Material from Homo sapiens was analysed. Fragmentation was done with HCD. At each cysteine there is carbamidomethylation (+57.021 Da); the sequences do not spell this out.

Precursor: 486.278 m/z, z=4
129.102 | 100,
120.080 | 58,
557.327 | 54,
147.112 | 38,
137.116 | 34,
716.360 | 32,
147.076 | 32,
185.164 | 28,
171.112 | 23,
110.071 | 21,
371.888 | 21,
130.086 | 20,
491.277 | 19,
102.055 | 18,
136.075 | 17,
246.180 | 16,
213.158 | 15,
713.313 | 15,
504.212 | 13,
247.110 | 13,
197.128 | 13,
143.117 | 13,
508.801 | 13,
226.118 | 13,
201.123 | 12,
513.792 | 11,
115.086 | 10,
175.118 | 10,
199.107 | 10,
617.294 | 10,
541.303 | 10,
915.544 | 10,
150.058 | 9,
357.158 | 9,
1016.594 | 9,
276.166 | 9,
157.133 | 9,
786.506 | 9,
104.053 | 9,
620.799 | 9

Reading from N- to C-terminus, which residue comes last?
It is lysine (K).

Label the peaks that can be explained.
y1 +K (147.112), y2 +V (246.180), y7 (786.506), y8 +E (915.544), y9 +T (1016.594), y9^2 (508.801), y10^2 +P (557.327), y10^3 (371.888), b2 +LV (213.158), b6 (716.360), y1-H2O (129.102), y1-NH3 (130.086), a2 (185.164), internal KDME (504.212), immonium E (102.055), immonium M (104.053)

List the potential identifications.
LVKDMELPTEKEVALVK (prob. 0.99)

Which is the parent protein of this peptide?
Microtubule-associated protein 4 (MAP4, P27816), residues 302 to 318.

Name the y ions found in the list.
y1, y2, y7, y8, y9 and y10.

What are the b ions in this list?
b2 and b6.

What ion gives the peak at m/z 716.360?
The peak at m/z 716.360 is the ion b6, which here means the first 6 residues (LVKDME), charge 1+.